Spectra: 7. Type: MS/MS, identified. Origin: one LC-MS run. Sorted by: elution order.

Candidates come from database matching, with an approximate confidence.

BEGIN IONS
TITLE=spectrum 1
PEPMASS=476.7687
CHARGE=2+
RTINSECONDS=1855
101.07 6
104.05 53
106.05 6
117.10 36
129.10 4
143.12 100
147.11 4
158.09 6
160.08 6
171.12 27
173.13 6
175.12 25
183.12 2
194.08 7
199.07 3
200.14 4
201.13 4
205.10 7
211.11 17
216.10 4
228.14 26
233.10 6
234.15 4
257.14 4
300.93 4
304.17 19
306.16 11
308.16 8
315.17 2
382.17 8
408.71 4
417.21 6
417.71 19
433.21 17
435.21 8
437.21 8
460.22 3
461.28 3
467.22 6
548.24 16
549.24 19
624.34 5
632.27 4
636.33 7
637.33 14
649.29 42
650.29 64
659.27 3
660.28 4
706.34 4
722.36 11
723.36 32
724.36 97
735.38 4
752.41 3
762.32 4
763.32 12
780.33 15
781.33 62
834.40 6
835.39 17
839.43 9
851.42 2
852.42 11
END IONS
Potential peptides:
  LSQYNISK: 90%
Intensity explained: 8%
Cleavages seen: 6 of 7
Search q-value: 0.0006
Taxon: Brochothrix thermosphacta
Measured neutral mass: 951.523 Da
Fragment annotation: 304.17 is y5-NH3^2; 839.43 is y7; 173.13 is a2; 101.07 is imm. Q; 624.34 is y5; 147.11 is y1; 129.10 is y1-H2O; 201.13 is b2; 234.15 is y2; 735.38 is y6-NH3; 752.41 is y6; 461.28 is y4; 183.12 is b2-H2O

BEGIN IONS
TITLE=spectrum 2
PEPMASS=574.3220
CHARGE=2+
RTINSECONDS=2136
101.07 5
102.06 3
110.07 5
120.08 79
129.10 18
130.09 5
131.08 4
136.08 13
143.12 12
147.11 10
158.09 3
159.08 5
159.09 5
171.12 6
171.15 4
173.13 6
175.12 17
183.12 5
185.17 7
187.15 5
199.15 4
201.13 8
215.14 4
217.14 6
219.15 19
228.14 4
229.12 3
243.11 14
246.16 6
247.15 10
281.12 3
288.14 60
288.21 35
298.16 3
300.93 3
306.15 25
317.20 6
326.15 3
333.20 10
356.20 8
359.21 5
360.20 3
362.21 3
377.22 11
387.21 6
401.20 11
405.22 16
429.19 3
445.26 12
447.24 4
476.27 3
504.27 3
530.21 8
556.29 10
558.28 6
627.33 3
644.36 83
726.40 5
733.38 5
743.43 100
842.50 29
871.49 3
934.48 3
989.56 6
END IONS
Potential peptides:
  GTFVVAQQAAR: 99%
Intensity explained: 69%
Cleavages seen: 8 of 10
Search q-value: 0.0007
Taxon: Brochothrix thermosphacta
Measured neutral mass: 1146.629 Da
Fragment annotation: 743.43 is y7; 644.36 is y6; 120.08 is imm. F; 288.14 is b3-H2O; 842.50 is y8; 306.15 is b3; 219.15 is int. FV-CO; 175.12 is y1; 405.22 is b4; 143.12 is int. VA-CO; 445.26 is y4; 377.22 is a4; 556.29 is y5-NH3; 247.15 is int. FV; 246.16 is y2; 317.20 is y3; 989.56 is y9; 171.12 is int. VA; 387.21 is b4-H2O; 159.08 is b2; 726.40 is y7-NH3; 101.07 is imm. Q; 131.08 is a2; 171.15 is int. VV-CO; 199.15 is int. VV; 158.09 is y1-NH3; 627.33 is y6-NH3

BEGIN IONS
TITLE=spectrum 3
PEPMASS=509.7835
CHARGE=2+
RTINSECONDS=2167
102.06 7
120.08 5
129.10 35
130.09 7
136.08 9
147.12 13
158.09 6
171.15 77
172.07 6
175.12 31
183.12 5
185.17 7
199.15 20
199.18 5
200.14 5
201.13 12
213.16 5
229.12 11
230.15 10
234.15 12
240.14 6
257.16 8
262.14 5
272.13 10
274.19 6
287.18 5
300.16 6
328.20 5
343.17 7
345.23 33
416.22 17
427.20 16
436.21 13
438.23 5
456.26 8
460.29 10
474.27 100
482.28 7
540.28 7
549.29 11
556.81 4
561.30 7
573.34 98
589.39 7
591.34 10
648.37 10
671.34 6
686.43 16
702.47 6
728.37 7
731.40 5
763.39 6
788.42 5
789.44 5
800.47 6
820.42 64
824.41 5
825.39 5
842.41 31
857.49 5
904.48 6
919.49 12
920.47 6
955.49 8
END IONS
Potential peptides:
  VVGDVLSDSK: 99%
Intensity explained: 32%
Cleavages seen: 8 of 9
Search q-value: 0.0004
Taxon: Brochothrix thermosphacta
Measured neutral mass: 1017.552 Da
Fragment annotation: 171.15 is a2; 820.42 is y8; 129.10 is y1-H2O; 199.15 is b2; 436.21 is y4; 147.12 is y1; 919.49 is y9; 234.15 is y2; 549.29 is y5; 272.13 is int. VGD; 648.37 is y6; 130.09 is y1-NH3; 763.39 is y7

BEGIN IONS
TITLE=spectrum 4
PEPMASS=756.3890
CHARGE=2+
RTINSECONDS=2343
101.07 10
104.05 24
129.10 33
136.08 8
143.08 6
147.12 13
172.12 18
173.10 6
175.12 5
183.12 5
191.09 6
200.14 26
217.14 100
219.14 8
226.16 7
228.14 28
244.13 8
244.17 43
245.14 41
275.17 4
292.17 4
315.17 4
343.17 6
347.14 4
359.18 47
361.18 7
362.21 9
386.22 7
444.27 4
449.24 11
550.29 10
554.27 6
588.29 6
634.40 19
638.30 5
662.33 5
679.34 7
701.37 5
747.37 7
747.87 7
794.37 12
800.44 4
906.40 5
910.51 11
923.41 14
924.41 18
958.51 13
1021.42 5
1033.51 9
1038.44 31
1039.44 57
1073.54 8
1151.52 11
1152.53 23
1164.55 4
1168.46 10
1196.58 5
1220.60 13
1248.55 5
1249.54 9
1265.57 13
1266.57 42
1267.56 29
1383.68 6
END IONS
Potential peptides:
  KYFDGTVISDNPR: 90%
Intensity explained: 10%
Cleavages seen: 9 of 12
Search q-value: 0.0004
Taxon: Brochothrix thermosphacta
Measured neutral mass: 1510.763 Da
Fragment annotation: 958.51 is y9; 1220.60 is y11; 136.08 is imm. Y; 1073.54 is y10; 386.22 is y3; 747.87 is parent-NH3^2; 1383.68 is y12; 588.29 is y5; 554.27 is b4; 701.37 is y6; 175.12 is y1; 292.17 is b2; 800.44 is y7
Likely also present: MLNLDEDETSSQK, 2+, precursor 755.35. Ions: 147.12 is y1; 245.14 is b2; 275.17 is y2; 359.18 is b3; 362.21 is y3; 449.24 is y4; 550.29 is y5; 679.34 is y6; 794.37 is y7; 923.41 is y8; 1038.44 is y9; 1151.52 is y10; 1265.57 is y11

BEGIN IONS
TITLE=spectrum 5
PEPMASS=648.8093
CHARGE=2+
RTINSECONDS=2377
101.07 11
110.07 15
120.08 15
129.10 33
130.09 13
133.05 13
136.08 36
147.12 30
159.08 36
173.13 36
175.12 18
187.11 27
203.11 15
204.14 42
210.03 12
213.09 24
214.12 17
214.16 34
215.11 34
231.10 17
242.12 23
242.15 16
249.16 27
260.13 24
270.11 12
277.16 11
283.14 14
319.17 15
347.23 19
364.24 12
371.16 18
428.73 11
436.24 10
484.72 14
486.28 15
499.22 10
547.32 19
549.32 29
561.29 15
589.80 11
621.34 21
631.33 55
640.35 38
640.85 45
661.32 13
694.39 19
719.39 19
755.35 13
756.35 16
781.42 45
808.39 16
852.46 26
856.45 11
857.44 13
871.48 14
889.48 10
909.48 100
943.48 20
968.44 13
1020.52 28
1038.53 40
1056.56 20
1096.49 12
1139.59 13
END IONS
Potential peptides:
  SIC(cam)QFDVANDK: 90%
Intensity explained: 9%
Cleavages seen: 4 of 10
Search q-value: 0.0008
Taxon: Brochothrix thermosphacta
Measured neutral mass: 1295.604 Da
Fragment annotation: 173.13 is a2; 147.12 is y1; 808.39 is y7; 120.08 is imm. F; 661.32 is y6; 130.09 is y1-NH3; 1096.49 is y9

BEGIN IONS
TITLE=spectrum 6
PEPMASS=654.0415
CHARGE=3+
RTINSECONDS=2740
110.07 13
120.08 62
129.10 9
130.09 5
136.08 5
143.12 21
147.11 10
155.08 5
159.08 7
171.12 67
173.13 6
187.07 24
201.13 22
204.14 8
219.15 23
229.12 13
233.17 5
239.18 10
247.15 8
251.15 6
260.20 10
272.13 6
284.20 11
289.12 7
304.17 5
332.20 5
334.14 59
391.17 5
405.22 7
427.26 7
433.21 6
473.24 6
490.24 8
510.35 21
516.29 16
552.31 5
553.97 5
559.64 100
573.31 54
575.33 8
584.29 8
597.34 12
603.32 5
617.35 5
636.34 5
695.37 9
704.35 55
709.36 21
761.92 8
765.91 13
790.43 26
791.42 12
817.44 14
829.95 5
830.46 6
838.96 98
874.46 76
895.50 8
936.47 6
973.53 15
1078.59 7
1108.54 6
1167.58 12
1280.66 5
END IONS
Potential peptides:
  VALPGGC(cam)AIGSRPVDLHLK: 90%
Intensity explained: 38%
Cleavages seen: 7 of 18
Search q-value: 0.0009
Taxon: Brochothrix thermosphacta
Measured neutral mass: 1959.103 Da
Fragment annotation: 559.64 is y16^3; 838.96 is y16^2; 171.12 is b2; 790.43 is y15^2; 143.12 is a2; 510.35 is y4; 110.07 is imm. H; 597.34 is y17^3; 284.20 is b3; 147.11 is y1; 260.20 is y2; 129.10 is y1-H2O; 895.50 is y17^2; 761.92 is y14^2; 830.46 is y16-H2O^2+i; 130.09 is y1-NH3; 829.95 is y16-H2O^2

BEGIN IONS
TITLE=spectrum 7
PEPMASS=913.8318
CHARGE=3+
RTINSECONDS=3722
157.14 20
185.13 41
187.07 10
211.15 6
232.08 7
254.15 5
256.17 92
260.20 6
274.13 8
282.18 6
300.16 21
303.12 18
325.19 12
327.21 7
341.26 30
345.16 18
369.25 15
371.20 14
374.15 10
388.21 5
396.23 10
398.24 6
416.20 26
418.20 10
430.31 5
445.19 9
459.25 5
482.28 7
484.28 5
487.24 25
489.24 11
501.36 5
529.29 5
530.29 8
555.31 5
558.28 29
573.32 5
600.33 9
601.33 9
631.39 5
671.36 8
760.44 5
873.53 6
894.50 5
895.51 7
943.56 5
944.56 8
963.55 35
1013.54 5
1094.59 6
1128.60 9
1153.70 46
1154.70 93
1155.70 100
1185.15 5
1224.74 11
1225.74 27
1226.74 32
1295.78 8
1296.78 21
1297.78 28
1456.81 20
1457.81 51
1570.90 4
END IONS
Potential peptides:
  GELALNVQQNHSIQLMPAIQYLMK: 90%
Intensity explained: 10%
Cleavages seen: 6 of 23
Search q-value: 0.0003
Taxon: Brochothrix thermosphacta
Measured neutral mass: 2738.474 Da
Fragment annotation: 963.55 is y8; 300.16 is b3; 371.20 is b4; 187.07 is b2; 1128.60 is y19^2; 482.28 is y8^2; 1094.59 is y9; 1185.15 is y20^2; 1013.54 is y17-NH3^2

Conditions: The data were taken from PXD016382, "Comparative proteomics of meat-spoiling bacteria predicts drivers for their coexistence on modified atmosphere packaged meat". Sample conditions: material: bacterial cells; medium: meat simulation medium; time: exponential growth phase. Peptides were generated by digestion with trypsin. MS instrument: Q Exactive HF-X | fragmentation: HCD.